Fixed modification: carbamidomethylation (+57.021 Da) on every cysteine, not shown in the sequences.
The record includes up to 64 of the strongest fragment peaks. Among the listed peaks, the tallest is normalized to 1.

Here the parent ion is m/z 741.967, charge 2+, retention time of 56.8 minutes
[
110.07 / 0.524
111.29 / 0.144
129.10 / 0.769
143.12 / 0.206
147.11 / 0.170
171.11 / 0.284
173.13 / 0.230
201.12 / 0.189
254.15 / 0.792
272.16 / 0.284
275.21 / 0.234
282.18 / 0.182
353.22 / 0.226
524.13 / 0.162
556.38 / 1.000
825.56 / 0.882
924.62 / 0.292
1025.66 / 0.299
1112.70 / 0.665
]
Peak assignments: 147.11 y1 +K | 275.21 y2 +K | 556.38 y5 +PAI | 825.56 y8 +GLV | 924.62 y9 +V | 1025.66 y10 +T | 1112.70 y11 +S | 171.11 b2 +GI | 272.16 b3 +T | 129.10 y1-H2O | 254.15 b3-H2O | 353.22 b4-H2O | 143.12 a2 | 173.13 internal-TV-CO | 201.12 internal-TV | 282.18 internal-PAI
Plausible peptides: {"GITVSTVGLVPAIKK": "almost certain, 99%"}
Elemental formula: C68H123N17O19 | Theoretical neutral mass: 1481.9181 Da | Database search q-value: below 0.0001 | Residues the ladder does not order: G1-I2, G8-V10, P11-I13

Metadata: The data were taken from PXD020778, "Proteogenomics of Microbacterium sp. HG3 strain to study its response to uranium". The sample was taken from Microbacterium sp. Experimental condition: strain: HG3. Digested with trypsin. Acquisition instrument: Q Exactive HF.